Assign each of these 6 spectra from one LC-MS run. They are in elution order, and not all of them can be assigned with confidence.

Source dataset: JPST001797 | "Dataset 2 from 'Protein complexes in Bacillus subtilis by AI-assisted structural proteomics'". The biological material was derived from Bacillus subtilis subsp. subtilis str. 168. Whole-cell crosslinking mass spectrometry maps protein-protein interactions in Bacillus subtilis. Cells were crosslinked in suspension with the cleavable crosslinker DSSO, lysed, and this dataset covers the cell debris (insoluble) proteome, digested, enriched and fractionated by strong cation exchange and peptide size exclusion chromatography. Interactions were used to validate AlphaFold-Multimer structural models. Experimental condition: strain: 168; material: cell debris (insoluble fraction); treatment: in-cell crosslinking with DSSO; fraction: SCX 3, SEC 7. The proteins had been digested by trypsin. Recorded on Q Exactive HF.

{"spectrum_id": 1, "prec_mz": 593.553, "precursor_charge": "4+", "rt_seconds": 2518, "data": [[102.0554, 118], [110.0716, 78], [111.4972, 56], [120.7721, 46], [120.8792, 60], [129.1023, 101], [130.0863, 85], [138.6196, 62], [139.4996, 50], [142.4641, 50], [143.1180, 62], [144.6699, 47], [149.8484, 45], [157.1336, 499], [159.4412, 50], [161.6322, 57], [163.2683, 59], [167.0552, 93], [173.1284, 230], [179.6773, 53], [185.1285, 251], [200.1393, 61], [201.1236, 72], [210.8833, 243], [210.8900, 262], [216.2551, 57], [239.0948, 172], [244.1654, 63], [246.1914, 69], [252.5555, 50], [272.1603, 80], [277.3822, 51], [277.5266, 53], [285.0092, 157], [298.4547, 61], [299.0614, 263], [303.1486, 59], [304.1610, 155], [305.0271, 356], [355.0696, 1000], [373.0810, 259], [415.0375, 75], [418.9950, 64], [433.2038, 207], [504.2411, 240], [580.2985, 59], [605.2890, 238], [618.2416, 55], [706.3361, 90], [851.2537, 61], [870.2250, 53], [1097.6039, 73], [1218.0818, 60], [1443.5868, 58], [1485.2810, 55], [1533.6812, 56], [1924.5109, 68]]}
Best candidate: ALSILTVSDHVLTGEETTAEER [90%]
PTMs: none
Protein: Purine nucleoside phosphorylase DeoD-type (deoD, O34925)
Observed mass: 2370.183 Da
Matched peaks: immonium E = 102.0554, immonium H = 110.0716, a(2) = 157.1336, b(2) = 185.1285, a(3) = 244.1654, b(3) = 272.1603, y(5)++ = 303.1486, y(2) = 304.1610, y(3) = 433.2038, y(4) = 504.2411, y(5) = 605.2890, y(6) = 706.3361

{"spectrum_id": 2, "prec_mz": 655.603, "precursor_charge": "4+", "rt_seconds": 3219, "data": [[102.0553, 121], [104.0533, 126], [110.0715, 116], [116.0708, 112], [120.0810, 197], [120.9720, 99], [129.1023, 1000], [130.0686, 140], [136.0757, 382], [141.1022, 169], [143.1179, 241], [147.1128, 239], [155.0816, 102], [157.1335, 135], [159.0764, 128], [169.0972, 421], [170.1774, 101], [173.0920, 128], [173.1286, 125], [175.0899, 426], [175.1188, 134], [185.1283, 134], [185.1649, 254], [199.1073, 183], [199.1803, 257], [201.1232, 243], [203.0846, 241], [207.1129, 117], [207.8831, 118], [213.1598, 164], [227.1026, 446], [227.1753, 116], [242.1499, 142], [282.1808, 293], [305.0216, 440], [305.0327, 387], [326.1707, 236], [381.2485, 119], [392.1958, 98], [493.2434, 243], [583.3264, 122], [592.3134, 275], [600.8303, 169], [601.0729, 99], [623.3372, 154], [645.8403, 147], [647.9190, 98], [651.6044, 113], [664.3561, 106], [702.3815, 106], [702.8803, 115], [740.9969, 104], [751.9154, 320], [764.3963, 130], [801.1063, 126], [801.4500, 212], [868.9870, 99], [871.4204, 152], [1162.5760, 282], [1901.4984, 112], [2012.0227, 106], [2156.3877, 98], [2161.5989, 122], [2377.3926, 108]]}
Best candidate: MAPALVYGNTVVIKPATETAVTC[+71.0371]AK [90%]
Protein: Alpha-ketoglutaric semialdehyde dehydrogenase (gucD, P42236)
Observed mass: 2618.383 Da
Matched peaks: immonium E = 102.0553, immonium M = 104.0533, y(1)-H2O = 129.1023, immonium Y = 136.0757, y(1) = 147.1128, a(2) = 175.0899, y(2)-NH3 = 201.1232, b(2) = 203.0846, int(PAL) = 282.1808, int(PALV) = 381.2485, y(3) = 392.1958, y(4) = 493.2434, b(6) = 583.3264, y(5) = 592.3134, y(12)++ = 645.8403, y(13)++ = 702.3815, y(13)++ isotope = 702.8803, y(14)++ = 751.9154, y(7) = 764.3963, y(15)++ = 801.4500, y(11) = 1162.5760

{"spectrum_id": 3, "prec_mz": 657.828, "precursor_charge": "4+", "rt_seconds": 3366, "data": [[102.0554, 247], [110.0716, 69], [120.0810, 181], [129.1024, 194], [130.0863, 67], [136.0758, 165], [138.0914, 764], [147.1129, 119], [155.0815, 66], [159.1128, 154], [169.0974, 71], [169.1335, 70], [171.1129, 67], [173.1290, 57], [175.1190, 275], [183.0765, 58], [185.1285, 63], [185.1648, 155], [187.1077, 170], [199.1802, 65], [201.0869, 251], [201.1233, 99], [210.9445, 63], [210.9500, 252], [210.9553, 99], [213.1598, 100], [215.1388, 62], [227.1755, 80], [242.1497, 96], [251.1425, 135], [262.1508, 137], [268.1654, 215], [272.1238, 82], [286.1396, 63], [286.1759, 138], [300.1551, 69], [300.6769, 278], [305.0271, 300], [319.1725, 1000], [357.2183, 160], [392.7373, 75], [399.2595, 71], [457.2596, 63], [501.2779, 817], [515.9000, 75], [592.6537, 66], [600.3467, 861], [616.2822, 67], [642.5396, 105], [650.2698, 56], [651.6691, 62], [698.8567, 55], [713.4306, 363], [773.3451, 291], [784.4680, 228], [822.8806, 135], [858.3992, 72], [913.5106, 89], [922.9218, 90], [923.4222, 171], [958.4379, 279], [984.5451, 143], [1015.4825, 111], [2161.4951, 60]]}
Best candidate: none found
Observed mass: 2627.283 Da

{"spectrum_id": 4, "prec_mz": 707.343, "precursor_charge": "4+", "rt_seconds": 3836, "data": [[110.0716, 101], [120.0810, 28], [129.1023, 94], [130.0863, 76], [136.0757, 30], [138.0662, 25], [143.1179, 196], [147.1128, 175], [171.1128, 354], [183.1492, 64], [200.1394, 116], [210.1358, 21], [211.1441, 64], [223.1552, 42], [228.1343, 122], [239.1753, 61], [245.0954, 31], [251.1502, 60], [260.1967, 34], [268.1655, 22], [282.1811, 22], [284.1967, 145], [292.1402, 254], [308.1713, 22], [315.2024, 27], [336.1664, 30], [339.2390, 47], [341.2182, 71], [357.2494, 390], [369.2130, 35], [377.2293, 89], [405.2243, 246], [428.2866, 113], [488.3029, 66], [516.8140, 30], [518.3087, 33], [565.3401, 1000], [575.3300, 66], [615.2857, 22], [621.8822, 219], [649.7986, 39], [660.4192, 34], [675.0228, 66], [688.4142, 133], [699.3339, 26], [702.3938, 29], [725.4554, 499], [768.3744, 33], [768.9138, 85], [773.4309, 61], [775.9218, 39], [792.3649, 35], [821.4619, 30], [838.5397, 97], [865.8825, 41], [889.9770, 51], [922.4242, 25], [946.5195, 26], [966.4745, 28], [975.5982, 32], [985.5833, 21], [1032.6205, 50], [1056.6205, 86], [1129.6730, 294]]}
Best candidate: VQTNVLNDVIM[Oxidation]DAVAM[Oxidation]NPTPTHNGSR [90%]
PTMs: oxidation on M11 and oxidation on M16
Protein: GTPase Der (der, P50743)
Observed mass: 2825.343 Da
Matched peaks: immonium H = 110.0716, a(2) = 200.1394, b(2) = 228.1343, y(6)++ = 336.1664, y(17)+++ = 615.2857, y(12)++ = 649.7986, y(13)++ = 699.3339, y(7) = 768.3744, y(15)++ = 792.3649, y(16)++ = 865.8825, y(17)++ = 922.4242, y(9) = 966.4745

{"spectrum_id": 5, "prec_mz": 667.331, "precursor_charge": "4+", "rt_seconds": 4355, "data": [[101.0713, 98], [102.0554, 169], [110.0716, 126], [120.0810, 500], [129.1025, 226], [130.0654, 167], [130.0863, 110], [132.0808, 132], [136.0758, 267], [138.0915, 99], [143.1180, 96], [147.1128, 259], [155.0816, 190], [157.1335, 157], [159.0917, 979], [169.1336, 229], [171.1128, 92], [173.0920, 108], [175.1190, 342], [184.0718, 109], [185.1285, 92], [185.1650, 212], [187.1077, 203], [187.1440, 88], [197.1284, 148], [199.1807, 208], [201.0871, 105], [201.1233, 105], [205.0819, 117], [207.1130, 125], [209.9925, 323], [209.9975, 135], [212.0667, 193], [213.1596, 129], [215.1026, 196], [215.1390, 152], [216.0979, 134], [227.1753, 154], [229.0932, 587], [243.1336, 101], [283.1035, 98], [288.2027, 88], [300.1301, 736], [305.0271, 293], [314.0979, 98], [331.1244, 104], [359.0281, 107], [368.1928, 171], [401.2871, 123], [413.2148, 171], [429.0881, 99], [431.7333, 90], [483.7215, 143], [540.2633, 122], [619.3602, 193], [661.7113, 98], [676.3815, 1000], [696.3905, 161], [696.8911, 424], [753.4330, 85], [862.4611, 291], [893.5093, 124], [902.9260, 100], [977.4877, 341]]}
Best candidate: NNAILELHPGAGGTESQDWGSMLLR [90%]
PTMs: none
Protein: Peptide chain release factor 2 (prfB, P28367)
Observed mass: 2665.295 Da
Matched peaks: immonium Q = 101.0713, immonium E = 102.0554, immonium H = 110.0716, int(PG) = 155.0816, int(AI-CO) = 157.1335, immonium W = 159.0917, y(1) = 175.1190, int(AI) = 185.1285, int(IL-CO) = 199.1807, b(2)-NH3 = 212.0667, int(LE-CO) = 215.1390, int(SQ) = 216.0979, int(IL) = 227.1753, b(2) = 229.0932, int(LE) = 243.1336, b(3)-NH3 = 283.1035, y(2) = 288.2027, b(3) = 300.1301, int(SQD) = 331.1244, y(3) = 401.2871, b(4) = 413.2148, y(7)++ = 431.7333, y(5) = 619.3602, y(6) = 676.3815, y(7) = 862.4611, b(18)++ = 902.9260, y(8) = 977.4877

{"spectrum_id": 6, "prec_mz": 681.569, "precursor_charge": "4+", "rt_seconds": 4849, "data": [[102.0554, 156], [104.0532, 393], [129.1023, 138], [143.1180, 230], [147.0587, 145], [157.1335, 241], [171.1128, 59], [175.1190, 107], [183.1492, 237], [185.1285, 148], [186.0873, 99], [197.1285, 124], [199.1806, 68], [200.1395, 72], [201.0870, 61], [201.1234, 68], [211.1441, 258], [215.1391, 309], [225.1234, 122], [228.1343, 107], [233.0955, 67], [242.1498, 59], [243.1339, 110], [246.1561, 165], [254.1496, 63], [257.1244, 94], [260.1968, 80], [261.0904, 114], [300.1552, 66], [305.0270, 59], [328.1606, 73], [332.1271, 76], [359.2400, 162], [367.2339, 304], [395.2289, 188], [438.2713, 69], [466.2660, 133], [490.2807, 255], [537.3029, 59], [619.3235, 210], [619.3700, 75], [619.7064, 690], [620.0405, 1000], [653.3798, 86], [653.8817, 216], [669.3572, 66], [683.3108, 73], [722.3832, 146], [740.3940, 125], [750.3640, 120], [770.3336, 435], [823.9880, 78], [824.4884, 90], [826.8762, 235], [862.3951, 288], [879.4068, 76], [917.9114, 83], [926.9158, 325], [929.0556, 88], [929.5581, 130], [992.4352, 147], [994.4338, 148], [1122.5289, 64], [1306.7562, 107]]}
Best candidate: ELGIAANAMEALC[+71.0371]DQKDEMEMIAR [90%]
Protein: Glutamine--fructose-6-phosphate aminotransferase [isomerizing] (glmS, P0CI73)
Observed mass: 2722.247 Da
Matched peaks: a(1) = 102.0554, immonium M = 104.0532, int(LG-CO) = 143.1180, int(IA-CO) = 157.1335, int(LG) = 171.1128, y(1) = 175.1190, int(IA) = 185.1285, int(AN) = 186.0873, int(EA) = 201.0870, a(2) = 215.1391, b(2)-H2O = 225.1234, int(ME-CO) = 233.0955, int(GIA) = 242.1498, b(2) = 243.1339, y(2) = 246.1561, int(AAN) = 257.1244, int(ME) = 261.0904, b(3) = 300.1552, int(AANA) = 328.1606, int(AME) = 332.1271, y(3) = 359.2400, b(4)-H2O = 395.2289, b(5)-H2O = 466.2660, y(4) = 490.2807, b(6)-H2O = 537.3029, y(5) = 619.3235, b(7) = 669.3572, y(11)++ = 683.3108, b(8)-H2O = 722.3832, b(8) = 740.3940, y(6) = 750.3640, y(12)++ = 770.3336, y(13)++ = 826.8762, y(14)++ = 862.3951, y(7) = 879.4068, y(15)-H2O++ = 917.9114, y(15)++ = 926.9158, y(16)++ = 992.4352, y(8) = 994.4338, y(9) = 1122.5289